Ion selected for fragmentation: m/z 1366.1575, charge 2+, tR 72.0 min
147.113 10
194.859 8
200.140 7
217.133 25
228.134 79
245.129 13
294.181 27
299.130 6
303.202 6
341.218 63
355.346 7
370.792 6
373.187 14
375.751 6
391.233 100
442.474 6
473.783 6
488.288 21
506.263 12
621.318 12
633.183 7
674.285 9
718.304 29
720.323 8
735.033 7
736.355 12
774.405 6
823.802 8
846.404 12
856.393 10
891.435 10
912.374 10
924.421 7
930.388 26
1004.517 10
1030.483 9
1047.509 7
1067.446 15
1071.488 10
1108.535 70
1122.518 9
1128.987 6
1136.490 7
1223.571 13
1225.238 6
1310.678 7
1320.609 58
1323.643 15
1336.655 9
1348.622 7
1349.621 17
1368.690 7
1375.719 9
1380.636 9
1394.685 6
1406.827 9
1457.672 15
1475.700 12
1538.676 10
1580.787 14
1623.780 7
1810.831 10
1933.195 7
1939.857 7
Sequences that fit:
1. (+43.01)-ALLFSNNTQELHPDPFQTEDPFK	high, 99%
PTMs: carbamylation on the N-terminus | Monoisotopic mass: 2730.2926 Da | Precursor mass error: +2.9 ppm | Explained intensity: 62% | Order taken from the database: A1-L2, S5-L11, P15-Q17, T18-E19
Peak identities:
147.113	y1+
294.181	y2+
391.233	y3+
506.263	y4+
736.355	y6+
1108.535	y9+
1223.571	y10+
1320.609	y11+
1457.672	y12+
1122.518	y19++
228.134	b2+
341.218	b3+
488.288	b4+
1623.780	b14+
846.404	y7-H2O+
1810.831	y15-NH3+
1394.685	b12-NH3+
200.140	a2+
217.133	internal PF-CO
245.129	internal PF
373.187	internal PFQ
718.304	internal PFQTED

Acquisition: The sample derives from Homo sapiens. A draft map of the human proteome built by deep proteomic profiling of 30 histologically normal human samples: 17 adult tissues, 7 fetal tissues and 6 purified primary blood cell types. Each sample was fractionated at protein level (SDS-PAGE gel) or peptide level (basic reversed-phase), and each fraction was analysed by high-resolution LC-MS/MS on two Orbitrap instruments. Conditions of this sample: clinical group: histologically normal; time: adult; material: CD4+ T cells; extract: basic reversed-phase peptide fractionation; method: basic reversed-phase fractionation, LTQ Orbitrap Elite; fraction: 21. Cleavage enzyme: trypsin. The data were collected using HCD fragmentation.